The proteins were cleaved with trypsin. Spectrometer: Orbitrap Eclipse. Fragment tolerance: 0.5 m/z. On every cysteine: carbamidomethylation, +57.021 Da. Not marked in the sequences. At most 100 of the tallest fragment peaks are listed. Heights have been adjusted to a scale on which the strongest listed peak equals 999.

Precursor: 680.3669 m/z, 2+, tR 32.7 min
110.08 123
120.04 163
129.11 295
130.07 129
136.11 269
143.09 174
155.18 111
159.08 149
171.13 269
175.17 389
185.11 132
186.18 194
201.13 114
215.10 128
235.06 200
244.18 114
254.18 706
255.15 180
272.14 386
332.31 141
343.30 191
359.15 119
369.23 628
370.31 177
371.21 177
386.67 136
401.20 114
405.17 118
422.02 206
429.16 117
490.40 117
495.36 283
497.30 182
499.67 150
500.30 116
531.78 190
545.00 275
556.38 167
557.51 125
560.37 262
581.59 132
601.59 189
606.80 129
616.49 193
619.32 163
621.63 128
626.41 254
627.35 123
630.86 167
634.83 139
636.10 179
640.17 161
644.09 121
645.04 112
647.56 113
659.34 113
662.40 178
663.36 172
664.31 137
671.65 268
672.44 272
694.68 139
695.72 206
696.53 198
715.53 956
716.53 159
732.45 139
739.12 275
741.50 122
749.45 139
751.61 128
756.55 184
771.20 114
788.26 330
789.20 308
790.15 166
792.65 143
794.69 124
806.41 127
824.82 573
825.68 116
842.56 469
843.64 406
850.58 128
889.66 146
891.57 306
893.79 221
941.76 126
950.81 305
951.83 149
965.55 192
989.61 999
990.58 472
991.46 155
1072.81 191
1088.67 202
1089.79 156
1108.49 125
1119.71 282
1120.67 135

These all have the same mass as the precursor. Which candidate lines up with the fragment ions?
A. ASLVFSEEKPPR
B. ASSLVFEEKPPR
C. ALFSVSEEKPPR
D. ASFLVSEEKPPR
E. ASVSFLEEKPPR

A fits best.

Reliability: secure
Labelled peaks: 175.17 y1, 369.23 y3, 497.30 y4, 626.41 y5, 842.56 y7, 989.61 y8, 601.59 y10 2+, 159.08 b2, 371.21 b4, 500.30 b5-H2O, 244.18 a3, 343.30 a4, 490.40 a5, 254.18 b3-H2O or y2-H2O, 272.14 y2 or b3, 545.00 y9 2+ or b10 2+, 1088.67 y9 or b10, 671.65 precursor-H2O 2+, 120.04 imm. F, 370.31 y3 iso1, 627.35 y5 iso1, 990.58 y8 iso1